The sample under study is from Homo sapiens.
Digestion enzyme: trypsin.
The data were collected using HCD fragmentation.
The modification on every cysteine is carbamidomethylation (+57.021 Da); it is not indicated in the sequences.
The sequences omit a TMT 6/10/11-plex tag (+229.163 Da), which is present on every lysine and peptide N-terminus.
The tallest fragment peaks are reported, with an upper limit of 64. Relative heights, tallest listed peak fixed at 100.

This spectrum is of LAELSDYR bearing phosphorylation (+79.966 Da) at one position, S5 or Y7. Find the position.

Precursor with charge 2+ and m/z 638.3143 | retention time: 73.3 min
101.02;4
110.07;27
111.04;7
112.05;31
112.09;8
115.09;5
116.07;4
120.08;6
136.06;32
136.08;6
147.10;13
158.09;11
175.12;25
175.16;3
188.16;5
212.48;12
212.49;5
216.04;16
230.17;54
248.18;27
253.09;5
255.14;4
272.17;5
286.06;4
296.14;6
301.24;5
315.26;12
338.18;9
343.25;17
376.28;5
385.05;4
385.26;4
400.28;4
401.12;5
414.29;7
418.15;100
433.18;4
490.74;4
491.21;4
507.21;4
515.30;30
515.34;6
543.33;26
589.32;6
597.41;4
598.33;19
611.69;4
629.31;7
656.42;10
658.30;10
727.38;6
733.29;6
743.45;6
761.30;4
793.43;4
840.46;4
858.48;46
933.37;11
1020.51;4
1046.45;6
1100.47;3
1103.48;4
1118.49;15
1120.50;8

The site that agrees with y2 at 418.15, b5 at 743.45 and b6 at 858.48 is Y7 and not S5. The modification lies on Y7, hence LAELSDY(ph)R.

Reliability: confident, 99%
Labelled peaks:
  175.12 y1
  418.15 y2
  733.29 y5
  933.37 y7
  343.25 b1
  414.29 b2
  543.33 b3
  656.42 b4
  743.45 b5
  858.48 b6
  158.09 y1-NH3
  401.12 y2-NH3
  840.46 b6-H2O
  315.26 a1
  515.34 a3
  589.32 precursor-H3PO4²⁺
  629.31 precursor-H2O²⁺
  112.09 Imm-R-NH3
  136.08 Imm-Y
  216.04 Imm-Y(ph)
  230.17 whole tag